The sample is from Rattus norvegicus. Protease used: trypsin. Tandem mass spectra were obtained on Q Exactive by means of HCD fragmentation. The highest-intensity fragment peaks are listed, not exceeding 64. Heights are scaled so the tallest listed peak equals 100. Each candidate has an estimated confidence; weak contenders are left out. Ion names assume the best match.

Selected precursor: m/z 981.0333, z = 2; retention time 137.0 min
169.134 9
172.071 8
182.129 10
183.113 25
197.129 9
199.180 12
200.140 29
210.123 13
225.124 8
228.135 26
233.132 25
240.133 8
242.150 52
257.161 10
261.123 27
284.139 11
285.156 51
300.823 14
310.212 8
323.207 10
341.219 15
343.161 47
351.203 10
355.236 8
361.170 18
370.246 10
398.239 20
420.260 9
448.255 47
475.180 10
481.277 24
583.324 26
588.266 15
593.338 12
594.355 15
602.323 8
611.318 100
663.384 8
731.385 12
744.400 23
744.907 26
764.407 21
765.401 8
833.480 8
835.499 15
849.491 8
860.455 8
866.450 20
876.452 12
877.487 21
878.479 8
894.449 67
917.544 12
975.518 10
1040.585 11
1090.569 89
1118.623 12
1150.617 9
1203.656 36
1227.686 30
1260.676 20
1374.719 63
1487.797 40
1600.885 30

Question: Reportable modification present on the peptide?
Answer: Negative.

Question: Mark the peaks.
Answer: [(361.170, "y3 +QVD"), (261.123, "b2 +YP"), (611.318, "b6"), (894.449, "b8 +PW"), (1090.569, "b10 +PV"), (1203.656, "b11 +L"), (1260.676, "b12 +G"), (1374.719, "b13 +N"), (1487.797, "b14 +L"), (1600.885, "b15 +L"), (343.161, "y3-18"), (583.324, "a6"), (866.450, "a8"), (169.134, "internal PV-28"), (172.071, "internal GN"), (197.129, "internal PV"), (200.140, "internal NL-28"), (228.135, "internal NL"), (242.150, "internal LQ"), (284.139, "internal PW"), (285.156, "internal LGN"), (310.212, "internal PVL"), (341.219, "internal NLL"), (351.203, "internal PGPV"), (355.236, "internal LLQ"), (398.239, "internal LGNL"), (448.255, "internal PPGPV"), (481.277, "internal PVLGN")]

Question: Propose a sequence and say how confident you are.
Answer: YPPGPVPWPVLGNLLQVD, fairly high; or PYPGPVPWPVLGNLLQVD, very low

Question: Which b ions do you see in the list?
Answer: b2, b6, b8, b10, b11, b12, b13, b14 and b15.

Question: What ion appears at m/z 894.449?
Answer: Identity of m/z 894.449: b8 - the first 8 residues (YPPGPVPW), charge 1+.

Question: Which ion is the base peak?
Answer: The peak at m/z 611.318 belongs to b6, i.e. the first 6 residues (YPPGPV), charge 1+.

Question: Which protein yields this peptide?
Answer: Cytochrome P450 2D1 (Cyp2d1, P10633), residues 36 to 53 (shared; other genes: 3).